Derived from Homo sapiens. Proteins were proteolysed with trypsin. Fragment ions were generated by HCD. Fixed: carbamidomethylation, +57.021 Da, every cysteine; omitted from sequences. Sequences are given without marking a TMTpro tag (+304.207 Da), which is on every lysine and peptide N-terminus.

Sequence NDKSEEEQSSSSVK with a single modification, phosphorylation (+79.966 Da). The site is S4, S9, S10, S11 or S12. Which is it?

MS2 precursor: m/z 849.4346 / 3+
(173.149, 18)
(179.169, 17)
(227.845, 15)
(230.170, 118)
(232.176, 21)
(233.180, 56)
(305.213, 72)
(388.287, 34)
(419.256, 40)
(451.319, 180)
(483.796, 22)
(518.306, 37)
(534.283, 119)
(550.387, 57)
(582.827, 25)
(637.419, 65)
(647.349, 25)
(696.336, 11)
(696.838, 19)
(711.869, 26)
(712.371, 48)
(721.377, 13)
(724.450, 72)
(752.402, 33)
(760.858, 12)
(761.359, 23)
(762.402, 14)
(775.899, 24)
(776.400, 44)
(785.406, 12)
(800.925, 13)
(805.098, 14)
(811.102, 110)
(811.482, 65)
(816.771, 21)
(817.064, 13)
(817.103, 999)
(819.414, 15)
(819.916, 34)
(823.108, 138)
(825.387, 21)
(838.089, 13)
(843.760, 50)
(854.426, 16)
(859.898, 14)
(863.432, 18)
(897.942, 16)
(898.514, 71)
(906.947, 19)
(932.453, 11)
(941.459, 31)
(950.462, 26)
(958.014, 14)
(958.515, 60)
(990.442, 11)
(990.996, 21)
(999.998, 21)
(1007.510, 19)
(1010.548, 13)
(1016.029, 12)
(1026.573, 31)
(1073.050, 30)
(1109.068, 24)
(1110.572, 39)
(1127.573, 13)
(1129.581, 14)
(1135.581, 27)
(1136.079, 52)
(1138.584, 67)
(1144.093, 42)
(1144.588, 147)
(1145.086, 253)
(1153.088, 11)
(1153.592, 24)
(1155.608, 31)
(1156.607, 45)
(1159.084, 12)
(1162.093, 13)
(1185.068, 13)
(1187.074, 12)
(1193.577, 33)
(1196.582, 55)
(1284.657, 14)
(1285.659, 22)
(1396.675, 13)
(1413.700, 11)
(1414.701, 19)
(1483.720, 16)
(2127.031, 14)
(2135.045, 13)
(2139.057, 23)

S4 carries the modification: NDKS[+79.9663]EEEQSSSSVK. For y6 at 898.514, y7 at 1026.573 and y8 at 1155.608, S4 gives a match and placement on S9 gives none. S4 fits y5 at 811.482, y6 at 898.514 and y8 at 1155.608; the alternative, S10, fails to. Fits S4, not S11: y4 at 724.450, y5 at 811.482 and y6 at 898.514.

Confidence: 0.99
Fragment matches: 451.319 -> y1, 534.283 -> b2, 305.213 -> intact tag, 724.450 -> y4, 898.514 -> y6, 1138.584 -> y8-NH3, 811.482 -> y5, 637.419 -> y3, 550.387 -> y2, 843.760 -> precursor-NH3+++, 1156.607 -> y8 isotope, 776.400 -> b8-H3PO4++ isotope, 419.256 -> b1, 518.306 -> b4-H3PO4++, 1155.608 -> y8, 1026.573 -> y7, 711.869 -> b7-H3PO4++, 582.827 -> b5-H3PO4++, 647.349 -> b6-H3PO4++, 775.899 -> b8-H3PO4++, 483.796 -> b3++, 1285.659 -> y9 isotope, 816.771 -> precursor-H3PO4+++, 819.414 -> b9-H3PO4++, 1284.657 -> y9, 958.014 -> y12-H3PO4++, 1396.675 -> y10-NH3, 760.858 -> b7++, 696.336 -> b6++, 1413.700 -> y10, 990.442 -> b12-NH3++